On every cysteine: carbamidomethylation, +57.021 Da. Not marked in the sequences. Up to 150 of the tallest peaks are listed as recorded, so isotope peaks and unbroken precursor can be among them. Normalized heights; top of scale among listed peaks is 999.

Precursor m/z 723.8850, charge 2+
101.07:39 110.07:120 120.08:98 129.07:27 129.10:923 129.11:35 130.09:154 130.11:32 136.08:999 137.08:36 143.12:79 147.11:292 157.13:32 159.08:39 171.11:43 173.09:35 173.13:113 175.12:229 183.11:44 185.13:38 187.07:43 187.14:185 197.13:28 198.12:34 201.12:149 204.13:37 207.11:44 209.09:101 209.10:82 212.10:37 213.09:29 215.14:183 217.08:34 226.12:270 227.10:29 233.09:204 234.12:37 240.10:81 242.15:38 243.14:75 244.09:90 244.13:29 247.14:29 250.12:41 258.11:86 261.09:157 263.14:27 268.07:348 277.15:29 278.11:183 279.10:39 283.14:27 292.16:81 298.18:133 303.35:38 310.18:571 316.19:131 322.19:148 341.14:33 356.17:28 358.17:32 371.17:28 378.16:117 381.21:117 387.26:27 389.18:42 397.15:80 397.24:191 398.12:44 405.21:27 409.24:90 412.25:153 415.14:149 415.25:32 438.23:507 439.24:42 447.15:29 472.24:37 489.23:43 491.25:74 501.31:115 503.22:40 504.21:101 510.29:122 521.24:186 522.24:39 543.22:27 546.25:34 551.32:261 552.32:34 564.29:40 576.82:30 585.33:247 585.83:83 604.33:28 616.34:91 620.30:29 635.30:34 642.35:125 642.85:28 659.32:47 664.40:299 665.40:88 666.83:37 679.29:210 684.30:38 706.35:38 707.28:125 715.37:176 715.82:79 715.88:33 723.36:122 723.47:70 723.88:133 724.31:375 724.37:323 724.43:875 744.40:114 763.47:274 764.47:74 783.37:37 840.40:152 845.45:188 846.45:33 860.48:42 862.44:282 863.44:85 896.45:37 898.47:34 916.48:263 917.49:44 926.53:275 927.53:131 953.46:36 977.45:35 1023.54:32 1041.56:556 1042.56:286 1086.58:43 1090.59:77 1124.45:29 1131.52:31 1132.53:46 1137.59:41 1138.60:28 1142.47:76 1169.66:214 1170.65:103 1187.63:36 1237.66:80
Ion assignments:
101.07 → internal GA-CO
129.07 → internal GA
129.10 → y1-H2O
130.09 → y1-NH3
130.11 → y1-H2O M+1
136.08 → Imm-Y
137.08 → Imm-Y M+1
143.12 → internal IG-CO
147.11 → y1
171.11 → internal IG
242.15 → internal IGA
243.14 → internal NK
244.13 → internal KD
250.12 → a2
261.09 → b2-NH3
263.14 → internal YV
278.11 → b2
279.10 → internal DY
292.16 → y2-H2O
310.18 → y2
358.17 → internal NKD
378.16 → internal DYV
381.21 → y3
389.18 → b3-NH3
405.21 → internal IGAY
438.23 → y4
439.24 → y4 M+1
491.25 → internal DYVL
503.22 → b4-H2O
504.21 → b4-NH3
521.24 → b4
522.24 → b4 M+1
551.32 → y5
552.32 → y5 M+1
576.82 → y10-NH3(2+)
585.33 → y10(2+)
585.83 → y10(2+) M+1
642.35 → y11(2+)
642.85 → y11(2+) M+1
664.40 → y6
665.40 → y6 M+1
684.30 → b5
715.37 → precursor-NH3(2+)
723.88 → precursor(2+)
763.47 → y7
764.47 → y7 M+1
783.37 → b6
896.45 → b7
926.53 → y8
927.53 → y8 M+1
1023.54 → y9-H2O
1041.56 → y9
1042.56 → y9 M+1
1137.59 → b10
1138.60 → b10 M+1
1169.66 → y10
1170.65 → y10 M+1
Putative peptide: YNKDYVLIGAYK - confident, 99%
Elemental formula: C69H103N15O19
Bond coverage: 11 of 11
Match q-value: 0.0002
Observed mass: 1445.755 Da
Order taken from the database: none

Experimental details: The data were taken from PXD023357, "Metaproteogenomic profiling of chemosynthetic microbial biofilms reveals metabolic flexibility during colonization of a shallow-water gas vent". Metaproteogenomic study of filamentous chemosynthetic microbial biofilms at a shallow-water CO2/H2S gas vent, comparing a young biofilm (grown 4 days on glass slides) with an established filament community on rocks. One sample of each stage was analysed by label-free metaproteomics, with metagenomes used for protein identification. The protease used was trypsin.